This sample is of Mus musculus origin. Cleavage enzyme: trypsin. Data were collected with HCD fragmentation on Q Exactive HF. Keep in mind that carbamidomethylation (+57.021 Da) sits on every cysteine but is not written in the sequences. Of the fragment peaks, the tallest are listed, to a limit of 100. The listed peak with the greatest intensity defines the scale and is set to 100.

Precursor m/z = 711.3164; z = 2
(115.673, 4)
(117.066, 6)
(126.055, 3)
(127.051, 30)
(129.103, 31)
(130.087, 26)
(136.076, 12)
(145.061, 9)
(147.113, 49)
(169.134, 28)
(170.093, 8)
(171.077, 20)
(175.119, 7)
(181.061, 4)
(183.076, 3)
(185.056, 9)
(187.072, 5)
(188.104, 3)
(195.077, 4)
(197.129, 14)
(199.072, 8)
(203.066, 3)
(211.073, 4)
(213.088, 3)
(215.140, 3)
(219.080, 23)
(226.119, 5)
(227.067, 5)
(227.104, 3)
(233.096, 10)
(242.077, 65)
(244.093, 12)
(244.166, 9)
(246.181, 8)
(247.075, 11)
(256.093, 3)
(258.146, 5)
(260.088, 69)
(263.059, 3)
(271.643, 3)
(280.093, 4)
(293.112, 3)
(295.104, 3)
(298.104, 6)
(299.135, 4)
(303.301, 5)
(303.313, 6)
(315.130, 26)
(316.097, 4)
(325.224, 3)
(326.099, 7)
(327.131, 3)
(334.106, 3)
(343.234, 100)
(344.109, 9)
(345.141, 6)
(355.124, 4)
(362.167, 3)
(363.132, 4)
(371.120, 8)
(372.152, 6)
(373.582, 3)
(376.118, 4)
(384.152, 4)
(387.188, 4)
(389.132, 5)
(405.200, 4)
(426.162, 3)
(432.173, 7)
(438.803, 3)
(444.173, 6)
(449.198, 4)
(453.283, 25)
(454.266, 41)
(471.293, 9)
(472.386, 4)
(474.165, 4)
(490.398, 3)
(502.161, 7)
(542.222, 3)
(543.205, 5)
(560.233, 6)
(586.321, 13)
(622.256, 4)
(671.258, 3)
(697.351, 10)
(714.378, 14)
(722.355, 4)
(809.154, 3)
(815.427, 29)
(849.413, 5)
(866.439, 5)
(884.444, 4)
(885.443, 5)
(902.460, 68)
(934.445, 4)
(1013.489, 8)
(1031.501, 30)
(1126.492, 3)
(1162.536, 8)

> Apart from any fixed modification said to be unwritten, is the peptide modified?
The answer is no.

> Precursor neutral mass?
Subtract 1.00728 from the m/z and multiply the result by 2: 1420.618 Da.

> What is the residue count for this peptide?
The peptide has 13 residues.

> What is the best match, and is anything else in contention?
- GSDMESTQDQPVK, 0.99

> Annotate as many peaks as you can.
147.11,y1
246.18,y2
343.23,y3
471.29,y4
586.32,y5
714.38,y6
815.43,y7
902.46,y8
1031.50,y9
1162.54,y10
145.06,b2
260.09,b3
129.10,y1-H2O
130.09,y1-NH3
325.22,y3-H2O
453.28,y4-H2O
454.27,y4-NH3
697.35,y6-NH3
884.44,y8-H2O
1013.49,y9-H2O
127.05,b2-H2O
242.08,b3-H2O
502.16,b5-H2O
117.07,a2
169.13,int(PV-CO)
185.06,int(SD-H2O)
197.13,int(PV)
203.07,int(SD)
219.08,int(DM-CO)
226.12,int(QP)
244.09,int(QD)
247.08,int(DM)
316.10,int(SDM-H2O)
327.13,int(TQD-H2O)
334.11,int(SDM)
345.14,int(TQD)
372.15,int(QDQ)
376.12,int(DME)
432.17,int(STQD)

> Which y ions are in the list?
y1, y2, y3, y4, y5, y6, y7, y8, y9 and y10.

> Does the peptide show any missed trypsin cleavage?
No, none.